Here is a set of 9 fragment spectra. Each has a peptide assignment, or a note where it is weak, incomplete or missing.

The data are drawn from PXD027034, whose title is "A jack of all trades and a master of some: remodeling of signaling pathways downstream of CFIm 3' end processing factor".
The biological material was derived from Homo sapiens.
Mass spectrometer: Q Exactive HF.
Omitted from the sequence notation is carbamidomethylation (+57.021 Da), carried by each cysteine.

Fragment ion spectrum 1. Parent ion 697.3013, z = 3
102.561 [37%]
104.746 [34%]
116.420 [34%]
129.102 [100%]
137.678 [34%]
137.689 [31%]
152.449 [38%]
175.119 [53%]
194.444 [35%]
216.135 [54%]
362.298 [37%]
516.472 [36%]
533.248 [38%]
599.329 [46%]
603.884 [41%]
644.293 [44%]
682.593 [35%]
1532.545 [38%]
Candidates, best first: unidentified

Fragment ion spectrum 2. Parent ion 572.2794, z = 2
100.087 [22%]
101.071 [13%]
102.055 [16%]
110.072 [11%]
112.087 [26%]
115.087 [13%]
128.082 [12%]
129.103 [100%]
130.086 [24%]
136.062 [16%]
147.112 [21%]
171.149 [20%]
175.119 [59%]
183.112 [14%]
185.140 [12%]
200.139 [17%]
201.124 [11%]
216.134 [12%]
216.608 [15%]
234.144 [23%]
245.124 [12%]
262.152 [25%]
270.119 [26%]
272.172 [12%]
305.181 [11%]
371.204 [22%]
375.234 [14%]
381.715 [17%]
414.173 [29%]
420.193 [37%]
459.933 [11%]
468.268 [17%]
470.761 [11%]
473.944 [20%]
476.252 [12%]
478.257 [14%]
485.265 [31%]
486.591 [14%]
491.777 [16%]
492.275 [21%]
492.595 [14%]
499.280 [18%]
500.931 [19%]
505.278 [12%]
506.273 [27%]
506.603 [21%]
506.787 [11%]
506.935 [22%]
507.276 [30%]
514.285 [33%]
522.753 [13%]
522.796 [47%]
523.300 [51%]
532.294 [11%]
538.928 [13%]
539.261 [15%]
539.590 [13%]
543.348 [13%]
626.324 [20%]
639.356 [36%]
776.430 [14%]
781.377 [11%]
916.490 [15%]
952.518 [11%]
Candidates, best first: no peptide assigned

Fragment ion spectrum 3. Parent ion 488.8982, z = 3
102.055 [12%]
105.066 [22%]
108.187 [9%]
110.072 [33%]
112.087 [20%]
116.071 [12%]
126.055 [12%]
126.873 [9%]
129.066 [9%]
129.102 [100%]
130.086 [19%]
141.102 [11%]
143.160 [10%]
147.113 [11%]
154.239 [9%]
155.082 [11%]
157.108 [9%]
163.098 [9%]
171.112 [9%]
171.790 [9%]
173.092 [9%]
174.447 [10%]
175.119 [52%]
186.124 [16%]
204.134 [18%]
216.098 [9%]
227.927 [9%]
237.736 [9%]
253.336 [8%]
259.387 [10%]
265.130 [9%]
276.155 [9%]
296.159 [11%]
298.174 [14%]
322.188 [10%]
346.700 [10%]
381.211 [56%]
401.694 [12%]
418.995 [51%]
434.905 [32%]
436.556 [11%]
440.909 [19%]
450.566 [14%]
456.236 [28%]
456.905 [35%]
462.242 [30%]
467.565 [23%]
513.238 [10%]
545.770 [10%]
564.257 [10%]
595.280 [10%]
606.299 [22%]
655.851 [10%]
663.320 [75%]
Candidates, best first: unidentified

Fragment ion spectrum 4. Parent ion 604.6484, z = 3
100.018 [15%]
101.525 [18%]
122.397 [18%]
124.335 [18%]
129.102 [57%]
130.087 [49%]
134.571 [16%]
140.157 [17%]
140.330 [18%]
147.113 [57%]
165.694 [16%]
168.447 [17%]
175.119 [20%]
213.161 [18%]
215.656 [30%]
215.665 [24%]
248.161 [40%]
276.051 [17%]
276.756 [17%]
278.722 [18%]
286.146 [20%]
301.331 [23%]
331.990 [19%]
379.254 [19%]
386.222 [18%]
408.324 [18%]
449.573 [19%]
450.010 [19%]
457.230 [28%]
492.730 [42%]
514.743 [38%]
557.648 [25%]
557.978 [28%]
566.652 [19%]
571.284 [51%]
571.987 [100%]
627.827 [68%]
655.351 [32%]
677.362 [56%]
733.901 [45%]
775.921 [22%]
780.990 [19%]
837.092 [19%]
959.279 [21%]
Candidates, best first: {"S(+79.97)TSRDRLDDIIVLTK": "uncertain, 60%", "STS(+79.97)RDRLDDIIVLTK": "outside chance, 25%", "ST(+79.97)SRDRLDDIIVLTK": "outside chance, 15%"}
Peak assignments (top candidate): 129.102 (y1-H2O+), 130.087 (y1-NH3+), 147.113 (y1+), 213.161 (internal IV), 248.161 (y2+), 457.230 (b8-H3PO4++), 514.743 (b9-H3PO4++), 571.284 (b10-H3PO4++), 571.987 (parent-H3PO4+++), 627.827 (b11-H3PO4++), 677.362 (b12-H3PO4++), 733.901 (b13-H3PO4++)

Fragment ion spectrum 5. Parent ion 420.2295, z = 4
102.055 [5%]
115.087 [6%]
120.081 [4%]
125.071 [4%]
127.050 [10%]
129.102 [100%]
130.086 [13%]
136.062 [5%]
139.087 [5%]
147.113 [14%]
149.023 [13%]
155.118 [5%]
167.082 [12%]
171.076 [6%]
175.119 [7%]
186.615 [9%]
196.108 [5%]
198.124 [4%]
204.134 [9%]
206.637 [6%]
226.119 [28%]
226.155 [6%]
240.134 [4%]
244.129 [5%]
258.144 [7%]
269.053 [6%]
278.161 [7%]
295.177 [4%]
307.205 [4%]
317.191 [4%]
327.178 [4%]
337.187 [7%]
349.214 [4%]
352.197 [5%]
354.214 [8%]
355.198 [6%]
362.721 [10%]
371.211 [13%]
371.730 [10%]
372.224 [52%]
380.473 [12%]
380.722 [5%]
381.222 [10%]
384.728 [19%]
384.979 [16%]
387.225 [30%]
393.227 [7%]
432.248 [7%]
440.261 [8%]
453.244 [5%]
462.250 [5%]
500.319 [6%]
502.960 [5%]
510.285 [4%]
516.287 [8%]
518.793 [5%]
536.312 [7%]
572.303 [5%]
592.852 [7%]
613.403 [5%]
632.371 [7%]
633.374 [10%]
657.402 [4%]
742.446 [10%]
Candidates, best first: {"TS(+79.97)PKLSNKELKPQK": "probable, 90%", "T(+79.97)SPKLSNKELKPQK": "outside chance, 5%"}
Molecular formula: C70H125N20O25P | Bond coverage: 8 of 13
Peak assignments (top candidate): 102.055 (imm. E), 129.102 (y1-H2O+), 130.086 (y1-NH3+), 147.113 (y1+), 171.076 (b2-H3PO4+), 186.615 (y3++), 258.144 (y2-NH3+), 269.053 (b2+), 307.205 (y5++), 354.214 (y3-H2O+), 355.198 (y3-NH3+), 362.721 (y6-H2O++), 371.730 (y6++), 372.224 (y3+), 500.319 (y4+), 536.312 (y9++), 592.852 (y10++), 613.403 (y5+), 742.446 (y6+)

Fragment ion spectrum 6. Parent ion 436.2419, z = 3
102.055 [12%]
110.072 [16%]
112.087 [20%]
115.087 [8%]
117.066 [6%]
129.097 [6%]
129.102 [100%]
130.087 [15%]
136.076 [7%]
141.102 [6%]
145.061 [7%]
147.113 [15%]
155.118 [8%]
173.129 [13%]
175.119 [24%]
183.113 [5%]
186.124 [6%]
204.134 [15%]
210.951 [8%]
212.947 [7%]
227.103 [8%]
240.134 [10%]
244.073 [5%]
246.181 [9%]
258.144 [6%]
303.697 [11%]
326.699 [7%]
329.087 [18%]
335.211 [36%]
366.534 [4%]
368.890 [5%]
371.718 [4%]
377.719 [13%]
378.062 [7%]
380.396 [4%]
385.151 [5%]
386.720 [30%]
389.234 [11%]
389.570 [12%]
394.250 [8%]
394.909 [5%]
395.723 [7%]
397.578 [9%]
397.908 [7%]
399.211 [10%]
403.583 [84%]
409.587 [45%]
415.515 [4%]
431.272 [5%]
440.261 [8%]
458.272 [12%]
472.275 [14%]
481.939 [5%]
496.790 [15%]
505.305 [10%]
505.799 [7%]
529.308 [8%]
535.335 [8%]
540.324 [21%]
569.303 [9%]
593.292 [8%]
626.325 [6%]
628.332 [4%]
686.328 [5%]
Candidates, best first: no peptide assigned

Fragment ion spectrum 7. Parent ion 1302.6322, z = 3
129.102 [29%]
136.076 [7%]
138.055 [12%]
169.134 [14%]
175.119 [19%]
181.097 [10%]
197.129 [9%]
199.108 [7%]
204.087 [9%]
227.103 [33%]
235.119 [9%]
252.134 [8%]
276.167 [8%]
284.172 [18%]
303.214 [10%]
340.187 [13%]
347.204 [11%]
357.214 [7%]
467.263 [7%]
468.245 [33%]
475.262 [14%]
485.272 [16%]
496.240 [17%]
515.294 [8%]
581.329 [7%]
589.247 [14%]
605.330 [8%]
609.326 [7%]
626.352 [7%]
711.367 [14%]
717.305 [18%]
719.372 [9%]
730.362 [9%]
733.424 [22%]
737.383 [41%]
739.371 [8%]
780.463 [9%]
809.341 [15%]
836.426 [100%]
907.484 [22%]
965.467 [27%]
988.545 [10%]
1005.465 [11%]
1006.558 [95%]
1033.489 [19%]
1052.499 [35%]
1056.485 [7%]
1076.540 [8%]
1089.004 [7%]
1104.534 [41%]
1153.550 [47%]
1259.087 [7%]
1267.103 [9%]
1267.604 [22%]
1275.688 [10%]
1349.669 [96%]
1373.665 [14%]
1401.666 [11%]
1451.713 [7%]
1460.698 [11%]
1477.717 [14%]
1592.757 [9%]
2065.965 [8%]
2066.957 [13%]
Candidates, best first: {"SSVKT(+79.97)PEPVVPTAPELQPSTSTDQPVTSEPTYQATR": "favoured, 75%", "SS(+79.97)VKTPEPVVPTAPELQPSTSTDQPVTSEPTYQATR": "outside chance, 15%", "S(+79.97)SVKTPEPVVPTAPELQPSTSTDQPVTSEPTYQATR": "outside chance, 10%"}
Peak assignments (top candidate): 136.076 (imm. Y), 169.134 (internal PV-CO), 175.119 (y1+), 181.097 (internal PT-H2O), 197.129 (internal PV), 199.108 (internal PT), 227.103 (internal PE), 276.167 (y2+), 340.187 (internal PEL), 347.204 (y3+), 468.245 (internal PELQ), 475.262 (y4+), 485.272 (b5-H3PO4+), 496.240 (internal PTAPE), 589.247 (internal PSTSTD), 609.326 (internal PTAPEL), 711.367 (b7-H3PO4+), 730.362 (y13-H2O++), 739.371 (y6+), 809.341 (b7+), 836.426 (y7+), 907.484 (b9-H3PO4+), 965.467 (y8+), 1005.465 (b9+), 1006.558 (b10-H3PO4+), 1033.489 (y19++), 1052.499 (y9+), 1076.540 (a10+), 1089.004 (y20-NH3++), 1104.534 (b10+), 1153.550 (y10+), 1267.103 (y23++), 1267.604 (y23++ iso1), 1275.688 (b13-H3PO4+), 1349.669 (y12+), 1373.665 (b13+), 1401.666 (y26++), 1460.698 (y13-NH3+), 1477.717 (y13+), 1592.757 (y14+), 2065.965 (y19+), 2066.957 (y19+ iso1)

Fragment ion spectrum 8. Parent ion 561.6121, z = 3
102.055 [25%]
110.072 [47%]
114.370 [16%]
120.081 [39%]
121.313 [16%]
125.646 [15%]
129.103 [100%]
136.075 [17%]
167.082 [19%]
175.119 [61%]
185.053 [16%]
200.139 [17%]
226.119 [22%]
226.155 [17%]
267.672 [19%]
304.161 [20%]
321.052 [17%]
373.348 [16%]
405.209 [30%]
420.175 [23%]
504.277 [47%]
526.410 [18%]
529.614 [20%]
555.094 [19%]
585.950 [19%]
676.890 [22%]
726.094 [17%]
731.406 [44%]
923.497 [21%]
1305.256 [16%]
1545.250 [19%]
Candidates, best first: no confident match

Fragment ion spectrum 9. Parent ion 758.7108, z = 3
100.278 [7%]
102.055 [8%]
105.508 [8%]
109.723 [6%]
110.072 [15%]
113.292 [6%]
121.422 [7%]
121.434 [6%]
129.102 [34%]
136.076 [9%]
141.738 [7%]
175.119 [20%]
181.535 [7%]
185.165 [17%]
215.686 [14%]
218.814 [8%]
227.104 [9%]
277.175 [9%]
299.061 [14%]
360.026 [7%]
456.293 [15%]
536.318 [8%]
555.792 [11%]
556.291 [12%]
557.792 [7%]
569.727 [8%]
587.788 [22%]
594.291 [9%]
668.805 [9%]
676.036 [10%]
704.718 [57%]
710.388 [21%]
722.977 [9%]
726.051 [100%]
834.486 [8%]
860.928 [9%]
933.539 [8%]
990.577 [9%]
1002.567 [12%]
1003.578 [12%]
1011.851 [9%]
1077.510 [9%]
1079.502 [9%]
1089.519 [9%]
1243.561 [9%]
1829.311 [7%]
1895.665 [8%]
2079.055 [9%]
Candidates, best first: no confident match